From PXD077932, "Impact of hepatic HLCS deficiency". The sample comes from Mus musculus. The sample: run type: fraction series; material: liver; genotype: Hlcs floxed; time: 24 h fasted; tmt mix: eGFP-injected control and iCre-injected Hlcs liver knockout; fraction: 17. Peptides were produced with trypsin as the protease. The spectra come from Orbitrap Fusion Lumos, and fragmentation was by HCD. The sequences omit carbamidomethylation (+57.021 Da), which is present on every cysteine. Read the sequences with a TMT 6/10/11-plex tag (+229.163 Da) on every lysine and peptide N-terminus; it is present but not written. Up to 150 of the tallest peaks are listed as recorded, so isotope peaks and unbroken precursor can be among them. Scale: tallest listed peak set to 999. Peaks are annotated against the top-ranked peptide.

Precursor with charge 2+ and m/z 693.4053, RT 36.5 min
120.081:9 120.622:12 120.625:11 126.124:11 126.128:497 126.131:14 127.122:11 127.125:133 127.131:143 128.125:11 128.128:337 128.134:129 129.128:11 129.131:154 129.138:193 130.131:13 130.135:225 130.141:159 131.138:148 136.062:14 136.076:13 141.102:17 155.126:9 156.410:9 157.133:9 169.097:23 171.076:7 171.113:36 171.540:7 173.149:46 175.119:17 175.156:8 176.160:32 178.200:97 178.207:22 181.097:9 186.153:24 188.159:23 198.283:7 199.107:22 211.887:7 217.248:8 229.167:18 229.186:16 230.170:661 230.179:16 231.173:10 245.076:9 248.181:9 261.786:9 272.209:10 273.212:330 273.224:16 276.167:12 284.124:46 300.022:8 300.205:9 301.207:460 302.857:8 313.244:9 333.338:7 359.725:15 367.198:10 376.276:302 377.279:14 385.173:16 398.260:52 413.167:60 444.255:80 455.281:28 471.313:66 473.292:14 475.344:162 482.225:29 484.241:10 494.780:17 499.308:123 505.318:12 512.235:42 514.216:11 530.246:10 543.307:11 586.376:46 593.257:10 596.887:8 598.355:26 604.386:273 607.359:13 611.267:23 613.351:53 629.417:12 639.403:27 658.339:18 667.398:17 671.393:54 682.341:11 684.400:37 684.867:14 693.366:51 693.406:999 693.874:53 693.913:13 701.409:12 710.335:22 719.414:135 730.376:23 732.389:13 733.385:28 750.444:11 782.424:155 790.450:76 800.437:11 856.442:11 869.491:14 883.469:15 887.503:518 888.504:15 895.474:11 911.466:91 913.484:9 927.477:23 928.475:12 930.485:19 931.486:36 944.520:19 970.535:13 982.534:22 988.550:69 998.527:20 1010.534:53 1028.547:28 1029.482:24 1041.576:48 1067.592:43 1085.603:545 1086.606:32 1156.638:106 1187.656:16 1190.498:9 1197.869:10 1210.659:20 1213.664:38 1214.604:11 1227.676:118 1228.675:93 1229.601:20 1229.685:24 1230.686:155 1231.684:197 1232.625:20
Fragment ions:
- tag reporter, 126.124
- tag reporter, 126.128
- tag reporter, 126.131
- tag reporter, 127.122
- tag reporter, 127.125
- tag reporter, 127.131
- tag reporter, 128.125
- tag reporter, 128.128
- tag reporter, 128.134
- tag reporter, 129.128
- tag reporter, 129.131
- tag reporter, 129.138
- tag reporter, 130.131
- tag reporter, 130.135
- tag reporter, 130.141
- tag reporter, 131.138
- int PA-CO, 141.102
- int PA, 169.097
- int PT-CO, 171.113
- int PT-H2O, 181.097
- int PT, 199.107
- intact tag, 230.170
- intact tag iso1, 231.173
- int DE, 245.076
- a1, 273.212
- int PAD, 284.124
- b1, 301.207
- int PTPA, 367.198
- y1, 376.276
- y1 iso1, 377.279
- int TPAD, 385.173
- b2, 398.260
- int PADE, 413.167
- y6++, 444.255
- a3, 471.313
- y2, 475.344
- int PTPAD, 482.225
- y7++, 494.780
- b3, 499.308
- int PADEV, 512.235
- y8++, 543.307
- y3-H2O, 586.376
- y3, 604.386
- int PTPADE, 611.267
- a5, 639.403
- b5, 667.398
- p-H2O++, 684.400
- p++, 693.406
- p++ iso1, 693.913
- y4-H2O, 701.409
- y4, 719.414
- b6, 782.424
- y5, 790.450
- y6-H2O, 869.491
- a7, 883.469
- y6, 887.503
- y6 iso1, 888.504
- b7, 911.466
- y7-H2O, 970.535
- a8, 982.534
- y7, 988.550
- b8, 1010.534
- y8-H2O, 1067.592
- y8, 1085.603
- y8 iso1, 1086.606
Shortlist:
  APTPADEVK [99%]
Elemental formula: C56[13C]8H106N12[15N]2O19 | Bonds covered: 8 of 8 | Measured neutral mass: 1384.796 Da